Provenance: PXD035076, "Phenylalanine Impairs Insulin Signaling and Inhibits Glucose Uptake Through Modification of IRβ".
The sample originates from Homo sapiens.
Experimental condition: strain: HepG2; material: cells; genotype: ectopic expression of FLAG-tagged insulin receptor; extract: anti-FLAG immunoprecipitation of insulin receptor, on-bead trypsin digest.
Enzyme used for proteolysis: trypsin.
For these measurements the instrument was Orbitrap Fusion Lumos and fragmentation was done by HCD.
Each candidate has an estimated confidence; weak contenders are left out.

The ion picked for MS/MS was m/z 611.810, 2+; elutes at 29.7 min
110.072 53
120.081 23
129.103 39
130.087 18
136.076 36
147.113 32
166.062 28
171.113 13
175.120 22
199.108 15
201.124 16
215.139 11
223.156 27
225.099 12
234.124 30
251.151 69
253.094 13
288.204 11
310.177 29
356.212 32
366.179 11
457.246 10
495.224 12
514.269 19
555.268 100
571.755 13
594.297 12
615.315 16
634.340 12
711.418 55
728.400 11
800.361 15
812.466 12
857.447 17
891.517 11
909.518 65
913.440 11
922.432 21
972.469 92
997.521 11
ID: LHEEEKFYK, high
Share of listed intensity explained: 51%
Protein match: Zinc finger protein 445 (ZNF445, P59923)
Taxon: Homo sapiens
Neutral mass: 1221.605 Da
Annotation: y1 147.113, y2 310.177, y3 457.246, y7 972.469, y8^2 555.268, b2 251.151, b7 913.440, y1-18 129.103, y1-17 130.087, a2 223.156, H immonium 110.072, F immonium 120.081, Y immonium 136.076